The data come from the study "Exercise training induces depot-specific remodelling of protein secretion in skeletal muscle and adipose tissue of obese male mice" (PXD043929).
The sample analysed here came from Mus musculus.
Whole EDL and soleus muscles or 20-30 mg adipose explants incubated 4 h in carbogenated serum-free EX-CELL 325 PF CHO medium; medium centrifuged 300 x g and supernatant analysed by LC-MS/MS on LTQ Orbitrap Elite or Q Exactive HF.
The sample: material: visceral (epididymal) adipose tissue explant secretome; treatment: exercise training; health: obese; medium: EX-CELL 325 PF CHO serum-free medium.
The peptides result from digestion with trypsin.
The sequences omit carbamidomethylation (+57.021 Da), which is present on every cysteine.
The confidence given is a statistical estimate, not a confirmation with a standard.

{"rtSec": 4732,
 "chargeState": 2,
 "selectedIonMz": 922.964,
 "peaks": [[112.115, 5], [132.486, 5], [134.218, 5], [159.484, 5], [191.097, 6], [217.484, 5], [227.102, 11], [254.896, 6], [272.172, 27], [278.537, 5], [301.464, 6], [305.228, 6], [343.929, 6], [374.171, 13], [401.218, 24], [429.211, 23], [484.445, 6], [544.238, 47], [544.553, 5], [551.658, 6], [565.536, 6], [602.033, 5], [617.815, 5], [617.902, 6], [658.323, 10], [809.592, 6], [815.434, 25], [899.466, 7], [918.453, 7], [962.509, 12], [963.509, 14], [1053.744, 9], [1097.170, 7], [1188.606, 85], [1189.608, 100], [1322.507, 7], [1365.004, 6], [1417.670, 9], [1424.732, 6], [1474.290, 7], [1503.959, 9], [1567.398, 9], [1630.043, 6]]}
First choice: [-17.0265]-QGFIDLPEFPFGLEPR (prob. 0.90)
Share of listed intensity explained: 65%
Bonds covered: 7 of 15
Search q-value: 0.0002
Source protein: Betaine--homocysteine S-methyltransferase 1 (Bhmt, O35490)
Protein positions: 259-274
Taxon: Mus musculus
Neutral mass: 1843.913 Da
Residues the ladder does not order: Q1-I4, P7-E8, P10-L13, P15-R16
Fragment assignments: 227.102 int PE, 272.172 y2, 374.171 int PEF, 401.218 y3, 429.211 b4, 544.238 b5, 815.434 y7, 962.509 y8, 963.509 y8 13C, 1188.606 y10, 1189.608 y10 13C